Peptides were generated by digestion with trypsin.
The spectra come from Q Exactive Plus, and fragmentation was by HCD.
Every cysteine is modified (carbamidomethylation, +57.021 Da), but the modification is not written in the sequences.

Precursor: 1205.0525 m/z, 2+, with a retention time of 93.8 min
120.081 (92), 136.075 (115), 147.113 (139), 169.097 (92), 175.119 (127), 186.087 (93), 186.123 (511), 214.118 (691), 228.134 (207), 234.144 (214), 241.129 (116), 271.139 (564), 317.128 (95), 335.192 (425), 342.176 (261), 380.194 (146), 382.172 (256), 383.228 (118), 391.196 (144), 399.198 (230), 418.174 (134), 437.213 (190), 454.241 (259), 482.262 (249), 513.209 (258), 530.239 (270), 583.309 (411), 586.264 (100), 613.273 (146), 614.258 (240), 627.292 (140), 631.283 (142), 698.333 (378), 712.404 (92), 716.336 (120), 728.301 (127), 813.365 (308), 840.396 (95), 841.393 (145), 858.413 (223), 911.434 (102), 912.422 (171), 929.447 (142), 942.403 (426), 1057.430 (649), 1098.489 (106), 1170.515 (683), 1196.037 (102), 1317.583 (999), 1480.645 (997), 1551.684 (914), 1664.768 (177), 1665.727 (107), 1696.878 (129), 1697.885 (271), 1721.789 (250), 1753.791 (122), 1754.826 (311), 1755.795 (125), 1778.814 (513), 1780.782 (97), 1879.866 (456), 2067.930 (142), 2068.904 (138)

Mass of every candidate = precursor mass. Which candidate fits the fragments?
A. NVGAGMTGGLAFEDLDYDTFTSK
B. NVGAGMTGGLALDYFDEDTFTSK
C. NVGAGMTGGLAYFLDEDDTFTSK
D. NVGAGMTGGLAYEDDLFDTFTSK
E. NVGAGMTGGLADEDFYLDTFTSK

Answer C: NVGAGMTGGLAYFLDEDDTFTSK. Matched b and y ions per candidate: 22 for A, 23 for B, 27 for C, 23 for D and 22 for E.

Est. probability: 0.99
Fragment assignments:
- 147.113: y1
- 234.144: y2
- 335.192: y3
- 482.262: y4
- 583.309: y5
- 698.333: y6
- 813.365: y7
- 942.403: y8
- 1057.430: y9
- 1170.515: y10
- 1317.583: y11
- 1480.645: y12
- 1551.684: y13
- 1664.768: y14
- 1721.789: y15
- 1778.814: y16
- 1879.866: y17
- 2067.930: y19
- 1098.489: y21^2+
- 214.118: b2
- 271.139: b3
- 342.176: b4
- 399.198: b5
- 530.239: b6
- 631.283: b7
- 858.413: b10
- 929.447: b11
- 382.172: b5-NH3
- 513.209: b6-NH3
- 613.273: b7-H2O
- 614.258: b7-NH3
- 728.301: b9-NH3
- 840.396: b10-H2O
- 841.393: b10-NH3
- 911.434: b11-H2O
- 912.422: b11-NH3
- 186.123: a2
- 1196.037: precursor-H2O^2+
- 186.087: internal-GAG
- 228.134: internal-VGA
- 317.128: internal-GAGM
- 120.081: imm. F
- 136.075: imm. Y